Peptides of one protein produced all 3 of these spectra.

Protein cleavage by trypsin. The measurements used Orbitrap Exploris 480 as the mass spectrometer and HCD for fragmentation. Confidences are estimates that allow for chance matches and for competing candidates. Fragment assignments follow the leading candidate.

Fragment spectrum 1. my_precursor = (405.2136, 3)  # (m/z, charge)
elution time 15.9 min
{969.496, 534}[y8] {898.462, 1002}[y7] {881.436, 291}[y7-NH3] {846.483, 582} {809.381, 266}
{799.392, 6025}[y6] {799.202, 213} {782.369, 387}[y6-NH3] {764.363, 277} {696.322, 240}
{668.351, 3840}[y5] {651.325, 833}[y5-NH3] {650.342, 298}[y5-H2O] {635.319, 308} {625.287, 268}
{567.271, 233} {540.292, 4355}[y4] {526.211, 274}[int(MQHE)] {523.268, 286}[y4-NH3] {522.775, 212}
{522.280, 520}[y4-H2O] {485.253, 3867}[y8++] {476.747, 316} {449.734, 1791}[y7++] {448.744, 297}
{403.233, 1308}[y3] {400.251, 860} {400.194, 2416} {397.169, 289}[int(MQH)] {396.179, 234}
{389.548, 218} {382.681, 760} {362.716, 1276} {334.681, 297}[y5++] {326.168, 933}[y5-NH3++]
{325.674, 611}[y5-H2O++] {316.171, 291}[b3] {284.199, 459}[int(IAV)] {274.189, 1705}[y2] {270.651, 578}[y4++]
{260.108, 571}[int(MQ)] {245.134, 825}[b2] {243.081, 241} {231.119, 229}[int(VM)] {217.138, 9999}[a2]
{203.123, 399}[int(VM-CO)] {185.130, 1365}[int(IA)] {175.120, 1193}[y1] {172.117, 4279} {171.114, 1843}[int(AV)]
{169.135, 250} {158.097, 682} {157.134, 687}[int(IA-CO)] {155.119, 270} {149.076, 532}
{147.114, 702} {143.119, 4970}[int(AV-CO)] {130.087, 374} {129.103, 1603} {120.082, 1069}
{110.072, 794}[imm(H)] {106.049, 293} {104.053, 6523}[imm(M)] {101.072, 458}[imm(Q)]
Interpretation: MIAVMQHEVR (0.99)

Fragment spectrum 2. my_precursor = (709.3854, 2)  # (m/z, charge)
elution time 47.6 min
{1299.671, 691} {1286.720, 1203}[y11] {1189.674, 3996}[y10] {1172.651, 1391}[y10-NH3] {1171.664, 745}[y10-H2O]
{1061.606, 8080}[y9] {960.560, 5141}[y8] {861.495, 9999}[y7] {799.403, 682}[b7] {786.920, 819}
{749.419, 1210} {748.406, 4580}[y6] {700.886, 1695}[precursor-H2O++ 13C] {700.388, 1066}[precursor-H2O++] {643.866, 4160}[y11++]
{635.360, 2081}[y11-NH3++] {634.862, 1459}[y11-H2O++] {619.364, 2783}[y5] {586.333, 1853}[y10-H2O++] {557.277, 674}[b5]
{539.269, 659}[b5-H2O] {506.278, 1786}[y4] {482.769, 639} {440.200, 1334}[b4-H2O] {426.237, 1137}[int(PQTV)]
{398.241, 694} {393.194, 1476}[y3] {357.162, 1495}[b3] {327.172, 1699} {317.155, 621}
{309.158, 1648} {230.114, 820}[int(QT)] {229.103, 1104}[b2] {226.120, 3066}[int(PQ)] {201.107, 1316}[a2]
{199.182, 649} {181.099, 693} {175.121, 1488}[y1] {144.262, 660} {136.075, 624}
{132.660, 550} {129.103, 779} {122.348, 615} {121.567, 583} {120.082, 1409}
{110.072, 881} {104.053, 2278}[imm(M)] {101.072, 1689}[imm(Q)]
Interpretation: MPQTVIELLMSR (0.99)

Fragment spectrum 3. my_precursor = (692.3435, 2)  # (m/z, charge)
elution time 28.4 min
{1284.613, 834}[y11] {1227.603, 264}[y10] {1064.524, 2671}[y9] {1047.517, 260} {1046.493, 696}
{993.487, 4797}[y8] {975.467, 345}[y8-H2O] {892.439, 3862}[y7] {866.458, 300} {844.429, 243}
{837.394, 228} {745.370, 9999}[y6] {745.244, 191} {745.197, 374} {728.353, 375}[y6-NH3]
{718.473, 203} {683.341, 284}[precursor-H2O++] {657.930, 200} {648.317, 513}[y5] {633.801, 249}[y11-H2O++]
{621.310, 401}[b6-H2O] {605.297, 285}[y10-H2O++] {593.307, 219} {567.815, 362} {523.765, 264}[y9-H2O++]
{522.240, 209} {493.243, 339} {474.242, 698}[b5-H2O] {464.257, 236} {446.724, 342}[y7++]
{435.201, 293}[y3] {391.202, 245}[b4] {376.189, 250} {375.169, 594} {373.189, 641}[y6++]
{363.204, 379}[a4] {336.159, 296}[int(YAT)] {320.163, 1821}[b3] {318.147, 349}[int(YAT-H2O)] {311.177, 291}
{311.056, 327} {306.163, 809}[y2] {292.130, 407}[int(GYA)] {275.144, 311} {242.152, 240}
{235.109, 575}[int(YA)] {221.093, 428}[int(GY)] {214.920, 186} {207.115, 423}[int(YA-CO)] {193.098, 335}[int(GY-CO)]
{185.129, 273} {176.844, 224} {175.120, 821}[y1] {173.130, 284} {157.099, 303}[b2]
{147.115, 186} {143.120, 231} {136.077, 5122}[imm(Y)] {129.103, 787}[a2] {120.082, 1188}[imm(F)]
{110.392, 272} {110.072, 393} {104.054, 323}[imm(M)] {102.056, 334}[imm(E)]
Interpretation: VGYATFPNVEMR (0.99)

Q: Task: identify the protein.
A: Indole-3-pyruvate decarboxylase (C3Y92_12130, A0A4P6HMI1, Solidesulfovibrio carbinolicus).

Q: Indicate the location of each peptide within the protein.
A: MPQTVIELLMSR (1-12), MIAVMQHEVR (301-310), VGYATFPNVEMR (311-322).

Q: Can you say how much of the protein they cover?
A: 6%, that is 34 of 550 residues.